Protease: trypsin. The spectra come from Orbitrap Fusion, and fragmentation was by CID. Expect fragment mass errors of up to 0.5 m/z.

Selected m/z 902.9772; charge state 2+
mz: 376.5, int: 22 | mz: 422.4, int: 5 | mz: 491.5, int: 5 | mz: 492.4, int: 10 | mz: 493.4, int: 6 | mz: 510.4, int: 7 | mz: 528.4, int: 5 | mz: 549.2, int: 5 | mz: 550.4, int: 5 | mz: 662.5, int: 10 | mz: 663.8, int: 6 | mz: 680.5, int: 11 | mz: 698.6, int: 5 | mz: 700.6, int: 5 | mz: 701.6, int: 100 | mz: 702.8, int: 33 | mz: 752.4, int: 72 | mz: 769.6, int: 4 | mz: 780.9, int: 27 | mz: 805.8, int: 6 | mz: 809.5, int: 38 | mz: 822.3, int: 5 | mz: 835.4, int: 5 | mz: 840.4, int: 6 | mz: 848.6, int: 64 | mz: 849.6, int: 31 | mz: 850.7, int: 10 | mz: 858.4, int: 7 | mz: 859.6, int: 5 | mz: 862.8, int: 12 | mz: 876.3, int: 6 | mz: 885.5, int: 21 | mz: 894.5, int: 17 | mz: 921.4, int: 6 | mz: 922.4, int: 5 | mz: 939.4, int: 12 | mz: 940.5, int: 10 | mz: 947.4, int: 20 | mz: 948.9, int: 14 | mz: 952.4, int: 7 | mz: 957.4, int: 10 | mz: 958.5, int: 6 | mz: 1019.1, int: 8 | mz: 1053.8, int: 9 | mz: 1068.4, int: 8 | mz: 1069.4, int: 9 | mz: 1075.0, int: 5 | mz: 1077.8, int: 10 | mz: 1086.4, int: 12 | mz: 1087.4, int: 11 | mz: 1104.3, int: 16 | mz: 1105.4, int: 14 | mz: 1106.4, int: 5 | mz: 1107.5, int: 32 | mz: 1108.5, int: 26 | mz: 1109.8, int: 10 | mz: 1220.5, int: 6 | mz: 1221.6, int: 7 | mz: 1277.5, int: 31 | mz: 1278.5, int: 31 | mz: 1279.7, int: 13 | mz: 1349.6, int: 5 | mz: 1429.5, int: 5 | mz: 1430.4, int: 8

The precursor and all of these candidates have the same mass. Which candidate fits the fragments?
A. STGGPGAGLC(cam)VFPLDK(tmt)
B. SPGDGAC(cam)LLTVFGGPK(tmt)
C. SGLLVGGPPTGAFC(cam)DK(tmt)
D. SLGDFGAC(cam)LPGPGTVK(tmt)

Option A: STGGPGAGLC(cam)VFPLDK(tmt).

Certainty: very strong, 99%
Fragment matches:
701.6 y(4)
702.8 y(4) iso1
752.4 y(12)^2
840.4 b(10)-18
848.6 y(5)
849.6 y(5) iso1
858.4 b(10)
939.4 b(11)-18
947.4 y(6)
957.4 b(11)
958.5 b(11) iso1
1086.4 b(12)-18
1104.3 b(12)
1105.4 b(12) iso1
1107.5 y(7)
1108.5 y(7) iso1
1220.5 y(8)
1277.5 y(9)
1278.5 y(9) iso1
1429.5 b(15)